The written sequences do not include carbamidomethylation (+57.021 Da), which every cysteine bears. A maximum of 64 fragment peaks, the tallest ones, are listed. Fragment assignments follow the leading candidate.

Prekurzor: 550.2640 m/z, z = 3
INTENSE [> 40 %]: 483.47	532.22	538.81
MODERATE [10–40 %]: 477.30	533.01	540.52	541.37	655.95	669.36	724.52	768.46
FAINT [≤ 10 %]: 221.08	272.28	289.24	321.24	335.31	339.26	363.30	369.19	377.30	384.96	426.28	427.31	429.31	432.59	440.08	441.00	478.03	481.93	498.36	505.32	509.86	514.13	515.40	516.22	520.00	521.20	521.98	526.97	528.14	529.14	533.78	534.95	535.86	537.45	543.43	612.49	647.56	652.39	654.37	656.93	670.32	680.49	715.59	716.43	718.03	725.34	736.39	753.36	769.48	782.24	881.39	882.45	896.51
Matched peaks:
289.24  y2
321.24  b3-H2O
339.26  b3
377.30  b7++
384.96  y6++
426.28  y3 or b4
483.47  y12+++
498.36  y8++
538.81  b10-H2O++ or y9-H2O++
612.49  y10++ or b11++
652.39  y5-NH3
654.37  b6
655.95  y11++
669.36  y5
670.32  y5 iso1
724.52  y12++
753.36  b7
768.46  y6
769.48  y6 iso1
881.39  b8
882.45  b8 iso1
896.51  y7
Plausible peptides:
* SNHSEVVQVNEHNR - 0.99
PTMs: none; Elemental formula: C66H105N25O25; Precursor error: -0.7 ppm; Bonds covered: 7 of 13; Observed mass: 1647.770 Da; Order not fixed by the main ion series: S1-N2, S4-V6, N10-H12, N13-R14

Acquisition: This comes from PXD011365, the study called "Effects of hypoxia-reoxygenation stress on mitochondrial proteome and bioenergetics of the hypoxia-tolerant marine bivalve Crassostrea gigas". Organism of origin: Magallana gigas. The sample: material: gill mitochondria; extract: phosphoprotein-enriched mitochondrial proteins. Enzymatic digestion was performed using trypsin. Fragments were measured at unit resolution, so match them within 0.5 m/z.